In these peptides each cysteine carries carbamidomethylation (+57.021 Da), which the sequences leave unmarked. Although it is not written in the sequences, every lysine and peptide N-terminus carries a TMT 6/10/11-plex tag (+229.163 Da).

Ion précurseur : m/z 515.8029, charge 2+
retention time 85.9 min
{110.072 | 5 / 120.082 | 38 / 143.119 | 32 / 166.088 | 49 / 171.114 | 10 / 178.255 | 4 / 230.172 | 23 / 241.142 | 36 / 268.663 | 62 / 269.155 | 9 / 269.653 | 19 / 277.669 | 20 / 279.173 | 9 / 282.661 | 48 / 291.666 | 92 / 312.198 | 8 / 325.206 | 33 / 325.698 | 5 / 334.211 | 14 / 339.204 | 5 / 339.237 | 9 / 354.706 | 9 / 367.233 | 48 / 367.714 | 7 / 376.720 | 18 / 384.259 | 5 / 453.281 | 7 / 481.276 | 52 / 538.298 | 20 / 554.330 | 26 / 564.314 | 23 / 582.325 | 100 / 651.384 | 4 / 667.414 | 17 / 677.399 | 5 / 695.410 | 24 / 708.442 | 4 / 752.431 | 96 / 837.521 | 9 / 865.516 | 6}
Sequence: HNTIGLF, 99%
Modifications: only the fixed ones | Elemental formula: C45[13C]4H76N11[15N]O12 | Monoisotopic mass: 1029.5810 Da | Precursor mass error: +9.9 ppm | Matched intensity: 61% | Bond coverage: 6 of 6 | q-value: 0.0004 | Protein match: Uncharacterized protein (Dhaf_0992, B8FYG5) | Specificity: one end was not made by the enzyme
Peak labels: 110.072 -> immonium H, 120.082 -> immonium F, 143.119 -> internal IG-CO, 166.088 -> y1+, 171.114 -> internal IG, 230.172 -> cleaved tag, 279.173 -> y2+, 339.204 -> b4-H2O++, 339.237 -> a1+, 367.233 -> b1+, 367.714 -> b5-H2O++, 376.720 -> b5++, 453.281 -> a2+, 481.276 -> b2+, 554.330 -> a3+, 564.314 -> b3-H2O+, 582.325 -> b3+, 667.414 -> a4+, 677.399 -> b4-H2O+, 695.410 -> b4+, 752.431 -> b5+, 837.521 -> a6+, 865.516 -> b6+

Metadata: The sample was obtained from Desulfitobacterium hafniense DCB-2. Conditions of this sample: strain: DCB-2; material: cells; extract: OFF-Gel peptide fraction; fraction: 09. The digest was prepared with trypsin. These are HCD spectra acquired on Orbitrap Fusion Lumos.